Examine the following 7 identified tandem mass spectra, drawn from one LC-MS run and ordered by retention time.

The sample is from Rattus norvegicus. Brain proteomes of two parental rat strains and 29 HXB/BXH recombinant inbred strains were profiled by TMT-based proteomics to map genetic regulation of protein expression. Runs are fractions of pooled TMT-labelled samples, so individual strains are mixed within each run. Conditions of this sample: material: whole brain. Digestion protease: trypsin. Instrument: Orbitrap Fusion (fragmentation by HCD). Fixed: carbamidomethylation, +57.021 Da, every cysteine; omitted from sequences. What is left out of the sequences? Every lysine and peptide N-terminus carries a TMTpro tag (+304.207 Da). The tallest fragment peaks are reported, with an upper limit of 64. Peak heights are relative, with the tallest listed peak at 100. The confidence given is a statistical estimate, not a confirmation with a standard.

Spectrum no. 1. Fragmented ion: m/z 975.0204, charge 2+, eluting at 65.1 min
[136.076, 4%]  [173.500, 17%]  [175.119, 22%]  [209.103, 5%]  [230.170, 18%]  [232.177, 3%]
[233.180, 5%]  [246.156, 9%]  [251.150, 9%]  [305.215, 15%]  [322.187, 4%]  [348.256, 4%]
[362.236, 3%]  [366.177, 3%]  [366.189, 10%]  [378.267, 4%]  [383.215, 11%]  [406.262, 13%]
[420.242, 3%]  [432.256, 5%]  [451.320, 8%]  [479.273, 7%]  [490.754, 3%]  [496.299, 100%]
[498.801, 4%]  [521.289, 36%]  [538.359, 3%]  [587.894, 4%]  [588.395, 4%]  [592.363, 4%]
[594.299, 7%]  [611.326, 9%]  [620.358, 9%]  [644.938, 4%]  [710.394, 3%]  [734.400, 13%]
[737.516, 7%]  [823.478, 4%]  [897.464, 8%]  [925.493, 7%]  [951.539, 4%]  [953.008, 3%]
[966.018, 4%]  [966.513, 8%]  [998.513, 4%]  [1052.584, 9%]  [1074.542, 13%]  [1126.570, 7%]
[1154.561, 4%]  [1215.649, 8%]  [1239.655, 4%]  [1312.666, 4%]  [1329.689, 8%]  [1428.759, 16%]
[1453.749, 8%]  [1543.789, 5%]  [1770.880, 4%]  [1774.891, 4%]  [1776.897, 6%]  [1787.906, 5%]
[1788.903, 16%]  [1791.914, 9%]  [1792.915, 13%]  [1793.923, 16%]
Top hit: TDVNYTQLVDLHAR (confidence 99%)
Peak identities: 136.076 [imm. Y], 175.119 [y1], 209.103 [int. HA], 246.156 [y2], 251.150 [int. LH], 305.215 [intact tag], 322.187 [int. LHA], 366.177 [int. DLH], 366.189 [y3-NH3], 378.267 [a1], 383.215 [y3], 406.262 [b1], 479.273 [y4-NH3], 496.299 [y4], 521.289 [b2], 592.363 [a3], 594.299 [y5-NH3], 611.326 [y5], 620.358 [b3], 710.394 [y6], 734.400 [b4], 823.478 [y7], 897.464 [b5], 951.539 [y8], 966.018 [precursor-H2O++], 966.513 [precursor-NH3++], 998.513 [b6], 1052.584 [y9], 1126.570 [b7], 1215.649 [y10], 1239.655 [b8], 1312.666 [y11-NH3], 1329.689 [y11], 1428.759 [y12], 1453.749 [b10], 1543.789 [y13]

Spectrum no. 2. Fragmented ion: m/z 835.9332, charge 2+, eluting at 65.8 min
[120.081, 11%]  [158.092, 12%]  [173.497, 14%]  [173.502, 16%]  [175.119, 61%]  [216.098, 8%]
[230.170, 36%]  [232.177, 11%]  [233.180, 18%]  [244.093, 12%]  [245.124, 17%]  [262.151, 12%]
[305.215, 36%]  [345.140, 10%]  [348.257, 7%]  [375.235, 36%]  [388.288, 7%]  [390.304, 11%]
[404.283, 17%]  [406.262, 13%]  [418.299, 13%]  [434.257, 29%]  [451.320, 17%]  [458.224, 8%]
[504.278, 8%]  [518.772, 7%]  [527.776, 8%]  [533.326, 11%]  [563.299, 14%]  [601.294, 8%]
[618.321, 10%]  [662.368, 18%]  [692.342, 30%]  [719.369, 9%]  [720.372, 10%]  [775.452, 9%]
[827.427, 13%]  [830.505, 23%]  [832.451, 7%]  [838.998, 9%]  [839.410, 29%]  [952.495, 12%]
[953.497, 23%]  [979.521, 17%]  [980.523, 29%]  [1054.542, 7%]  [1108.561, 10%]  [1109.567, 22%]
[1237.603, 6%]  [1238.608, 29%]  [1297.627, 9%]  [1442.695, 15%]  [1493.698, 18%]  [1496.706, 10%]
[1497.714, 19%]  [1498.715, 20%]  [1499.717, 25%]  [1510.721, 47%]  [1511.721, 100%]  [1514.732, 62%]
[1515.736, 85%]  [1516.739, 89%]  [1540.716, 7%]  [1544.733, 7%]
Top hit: EEEFLTNELSR (confidence 99%)
Peak identities: 120.081 [imm. F], 158.092 [y1-NH3], 175.119 [y1], 245.124 [y2-NH3], 262.151 [y2], 305.215 [intact tag], 345.140 [int. TNE], 375.235 [y3], 406.262 [a1], 434.257 [b1], 458.224 [int. LTNE], 504.278 [y4], 563.299 [b2], 601.294 [y5-NH3], 618.321 [y5], 692.342 [b3], 719.369 [y6], 832.451 [y7], 839.410 [b4], 952.495 [b5], 979.521 [y8], 1108.561 [y9], 1237.603 [y10]

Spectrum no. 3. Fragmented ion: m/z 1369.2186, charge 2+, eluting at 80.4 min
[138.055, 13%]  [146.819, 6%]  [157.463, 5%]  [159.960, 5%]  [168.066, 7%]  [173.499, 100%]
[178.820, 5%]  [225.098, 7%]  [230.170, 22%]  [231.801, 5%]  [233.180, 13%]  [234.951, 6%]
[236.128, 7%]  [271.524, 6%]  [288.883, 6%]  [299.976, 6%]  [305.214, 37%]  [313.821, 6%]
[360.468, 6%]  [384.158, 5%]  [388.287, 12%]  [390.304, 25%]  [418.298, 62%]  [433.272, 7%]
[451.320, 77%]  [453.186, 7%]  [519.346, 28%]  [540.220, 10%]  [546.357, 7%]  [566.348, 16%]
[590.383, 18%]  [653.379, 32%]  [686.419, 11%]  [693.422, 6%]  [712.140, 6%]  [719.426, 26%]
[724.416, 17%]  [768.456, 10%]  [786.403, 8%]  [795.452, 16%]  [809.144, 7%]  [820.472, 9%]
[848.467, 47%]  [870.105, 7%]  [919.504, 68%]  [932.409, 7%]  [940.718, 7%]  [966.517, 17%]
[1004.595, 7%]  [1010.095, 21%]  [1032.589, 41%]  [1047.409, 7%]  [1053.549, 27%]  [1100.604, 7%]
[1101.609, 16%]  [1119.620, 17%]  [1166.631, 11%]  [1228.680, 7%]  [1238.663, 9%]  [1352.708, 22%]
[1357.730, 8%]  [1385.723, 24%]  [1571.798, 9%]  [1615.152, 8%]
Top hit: ITAEEAISHEWISGNAASDK (confidence 99%)
Peak identities: 225.098 [int. SH], 305.214 [intact tag], 390.304 [a1], 418.298 [b1], 451.320 [y1], 453.186 [int. HEW], 519.346 [b2], 540.220 [int. SHEW], 566.348 [y2], 590.383 [b3], 653.379 [y3], 719.426 [b4], 724.416 [y4], 786.403 [b11++], 795.452 [y5], 820.472 [a5], 848.467 [b5], 919.504 [b6], 966.517 [y7], 1004.595 [a7], 1032.589 [b7], 1053.549 [y8], 1101.609 [b8-H2O], 1119.620 [b8], 1166.631 [y9], 1238.663 [b9-H2O], 1352.708 [y10], 1357.730 [a10], 1385.723 [b10], 1571.798 [b11]

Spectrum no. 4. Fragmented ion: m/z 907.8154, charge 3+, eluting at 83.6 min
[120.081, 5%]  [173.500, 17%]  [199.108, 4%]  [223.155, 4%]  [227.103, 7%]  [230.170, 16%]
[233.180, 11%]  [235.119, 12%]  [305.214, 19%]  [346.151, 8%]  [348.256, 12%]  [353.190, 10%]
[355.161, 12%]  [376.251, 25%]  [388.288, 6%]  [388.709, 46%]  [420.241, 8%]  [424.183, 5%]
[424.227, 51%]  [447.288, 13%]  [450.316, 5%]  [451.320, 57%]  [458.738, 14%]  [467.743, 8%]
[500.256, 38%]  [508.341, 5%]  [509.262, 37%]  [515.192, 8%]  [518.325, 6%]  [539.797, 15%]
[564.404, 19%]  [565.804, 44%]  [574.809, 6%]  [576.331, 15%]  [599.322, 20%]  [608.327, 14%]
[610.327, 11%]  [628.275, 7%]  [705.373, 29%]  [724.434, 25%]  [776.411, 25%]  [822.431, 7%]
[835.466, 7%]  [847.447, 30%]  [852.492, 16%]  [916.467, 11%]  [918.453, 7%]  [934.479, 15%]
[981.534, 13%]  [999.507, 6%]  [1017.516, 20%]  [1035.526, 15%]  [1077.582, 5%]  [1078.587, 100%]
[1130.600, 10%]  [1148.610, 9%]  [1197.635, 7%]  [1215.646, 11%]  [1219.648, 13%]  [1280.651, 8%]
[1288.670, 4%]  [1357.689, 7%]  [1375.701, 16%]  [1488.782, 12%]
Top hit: AAEEAASTLASSIHPEQCIK (confidence 99%)
Peak identities: 199.108 [int. PE-CO], 227.103 [int. PE], 235.119 [int. HP], 305.214 [intact tag], 348.256 [a1], 355.161 [int. PEQ], 376.251 [b1], 447.288 [b2], 451.320 [y1], 515.192 [int. PEQC], 539.797 [y6++], 564.404 [y2], 576.331 [b3], 599.322 [y7-H2O++], 608.327 [y7++], 628.275 [int. PEQCI], 705.373 [b4], 724.434 [y3], 776.411 [b5], 822.431 [b14++], 835.466 [y4-NH3], 847.447 [b6], 852.492 [y4], 916.467 [b7-H2O], 934.479 [b7], 981.534 [y5], 999.507 [b17++], 1017.516 [b8-H2O], 1035.526 [b8], 1078.587 [y6], 1130.600 [b9-H2O], 1148.610 [b9], 1197.635 [y7-H2O], 1215.646 [y7], 1219.648 [b10], 1288.670 [b11-H2O], 1375.701 [b12-H2O], 1488.782 [b13-H2O]

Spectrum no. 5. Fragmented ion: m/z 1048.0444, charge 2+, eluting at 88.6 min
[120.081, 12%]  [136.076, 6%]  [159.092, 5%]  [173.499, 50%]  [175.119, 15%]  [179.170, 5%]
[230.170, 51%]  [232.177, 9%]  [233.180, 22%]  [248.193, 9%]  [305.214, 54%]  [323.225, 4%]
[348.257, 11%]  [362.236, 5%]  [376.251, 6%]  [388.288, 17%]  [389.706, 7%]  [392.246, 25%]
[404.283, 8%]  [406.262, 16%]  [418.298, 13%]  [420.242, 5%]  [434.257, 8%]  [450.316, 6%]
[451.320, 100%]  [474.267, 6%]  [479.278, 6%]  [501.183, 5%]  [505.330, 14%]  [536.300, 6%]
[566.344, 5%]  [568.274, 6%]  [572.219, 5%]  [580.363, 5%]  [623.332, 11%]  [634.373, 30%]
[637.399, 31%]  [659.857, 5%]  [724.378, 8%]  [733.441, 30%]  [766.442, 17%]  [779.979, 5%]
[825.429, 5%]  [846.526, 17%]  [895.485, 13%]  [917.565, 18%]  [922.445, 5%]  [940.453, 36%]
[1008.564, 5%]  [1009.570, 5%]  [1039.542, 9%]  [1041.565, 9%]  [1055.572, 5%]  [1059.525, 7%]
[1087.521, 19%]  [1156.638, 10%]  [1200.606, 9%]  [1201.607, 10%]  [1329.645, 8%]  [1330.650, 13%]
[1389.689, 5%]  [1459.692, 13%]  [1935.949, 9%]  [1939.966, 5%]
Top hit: SSGSTTDFLEEWK (confidence 99%)
Peak identities: 120.081 [imm. F], 159.092 [imm. W], 305.214 [intact tag], 392.246 [b1], 451.320 [y1], 479.278 [b2], 536.300 [b3], 623.332 [b4], 637.399 [y2], 724.378 [b5], 766.442 [y3], 825.429 [b6], 895.485 [y4], 922.445 [b7-H2O], 940.453 [b7], 1008.564 [y5], 1009.570 [y5 13C], 1059.525 [a8], 1087.521 [b8], 1200.606 [b9], 1201.607 [b9 13C], 1329.645 [b10], 1330.650 [b10 13C]

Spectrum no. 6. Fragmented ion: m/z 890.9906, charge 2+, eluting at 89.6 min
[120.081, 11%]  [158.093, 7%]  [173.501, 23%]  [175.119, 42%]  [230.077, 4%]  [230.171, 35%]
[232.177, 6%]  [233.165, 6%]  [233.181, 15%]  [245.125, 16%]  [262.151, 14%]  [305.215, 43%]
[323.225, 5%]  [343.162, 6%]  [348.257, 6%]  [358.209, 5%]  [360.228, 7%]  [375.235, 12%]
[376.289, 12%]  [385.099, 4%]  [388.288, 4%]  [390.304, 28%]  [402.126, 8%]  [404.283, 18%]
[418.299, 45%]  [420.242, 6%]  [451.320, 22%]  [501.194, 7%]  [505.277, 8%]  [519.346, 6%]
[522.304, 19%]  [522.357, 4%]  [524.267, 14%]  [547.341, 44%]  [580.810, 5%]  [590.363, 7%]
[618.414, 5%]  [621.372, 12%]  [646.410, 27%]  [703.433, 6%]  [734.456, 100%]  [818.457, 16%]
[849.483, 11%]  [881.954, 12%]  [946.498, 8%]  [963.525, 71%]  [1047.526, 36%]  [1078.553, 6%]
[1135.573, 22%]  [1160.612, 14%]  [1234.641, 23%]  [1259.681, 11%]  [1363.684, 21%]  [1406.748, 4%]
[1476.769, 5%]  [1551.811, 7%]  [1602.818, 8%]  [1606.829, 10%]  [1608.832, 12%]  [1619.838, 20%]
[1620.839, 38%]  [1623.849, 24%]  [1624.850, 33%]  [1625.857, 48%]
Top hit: LEVGDNDLVFISR (confidence 99%)
Peak identities: 120.081 [imm. F], 158.093 [y1-NH3], 175.119 [y1], 230.077 [int. DN], 245.125 [y2-NH3], 262.151 [y2], 305.215 [intact tag], 343.162 [int. NDL], 358.209 [y3-NH3], 360.228 [int. LVF], 375.235 [y3], 390.304 [a1], 402.126 [int. GDND], 418.299 [b1], 505.277 [y4-NH3], 519.346 [a2], 522.304 [y4], 547.341 [b2], 618.414 [a3], 621.372 [y5], 646.410 [b3], 703.433 [b4], 734.456 [y6], 818.457 [b5], 849.483 [y7], 946.498 [y8-NH3], 963.525 [y8], 1047.526 [b7], 1078.553 [y9], 1135.573 [y10], 1160.612 [b8], 1234.641 [y11], 1259.681 [b9], 1363.684 [y12], 1406.748 [b10]

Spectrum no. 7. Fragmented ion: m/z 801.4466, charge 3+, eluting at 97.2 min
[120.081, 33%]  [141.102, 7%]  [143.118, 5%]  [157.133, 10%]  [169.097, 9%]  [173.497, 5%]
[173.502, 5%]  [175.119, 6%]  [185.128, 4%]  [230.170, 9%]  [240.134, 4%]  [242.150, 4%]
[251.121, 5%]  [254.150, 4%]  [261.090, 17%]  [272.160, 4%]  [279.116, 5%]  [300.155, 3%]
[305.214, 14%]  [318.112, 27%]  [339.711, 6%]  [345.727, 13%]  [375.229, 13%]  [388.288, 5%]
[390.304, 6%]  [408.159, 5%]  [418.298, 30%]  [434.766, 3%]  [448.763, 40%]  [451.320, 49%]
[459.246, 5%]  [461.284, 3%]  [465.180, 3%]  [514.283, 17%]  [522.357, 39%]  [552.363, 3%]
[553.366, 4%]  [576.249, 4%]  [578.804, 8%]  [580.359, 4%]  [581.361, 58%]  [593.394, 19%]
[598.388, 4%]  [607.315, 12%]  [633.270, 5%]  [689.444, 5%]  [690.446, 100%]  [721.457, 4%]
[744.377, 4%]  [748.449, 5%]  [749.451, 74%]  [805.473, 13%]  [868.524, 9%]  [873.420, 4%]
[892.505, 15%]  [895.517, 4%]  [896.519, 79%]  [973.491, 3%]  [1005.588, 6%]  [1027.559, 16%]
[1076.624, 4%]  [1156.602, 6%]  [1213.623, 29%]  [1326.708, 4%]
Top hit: LYPAFMEGIALSDPAAK (confidence 99%)
Peak identities: 120.081 [imm. F], 141.102 [int. PA-CO], 157.133 [int. IA-CO], 169.097 [int. PA], 185.128 [int. IA], 240.134 [int. PAA], 242.150 [int. GIA], 251.121 [int. FM-CO], 254.150 [int. ALS-H2O], 261.090 [int. ME], 272.160 [int. ALS], 279.116 [int. FM], 300.155 [int. EGI], 305.214 [intact tag], 318.112 [int. MEG], 345.727 [y4++], 390.304 [a1], 408.159 [int. FME], 418.298 [b1], 451.320 [y1], 465.180 [int. FMEG], 522.357 [y2], 553.366 [a2], 576.249 [int. PAFME], 581.361 [b2], 593.394 [y3], 633.270 [int. PAFMEG], 690.446 [y4], 721.457 [a4], 749.451 [b4], 805.473 [y5], 868.524 [a5], 892.505 [y6], 896.519 [b5], 1005.588 [y7], 1027.559 [b6], 1076.624 [y8], 1156.602 [b7], 1213.623 [b8], 1326.708 [b9]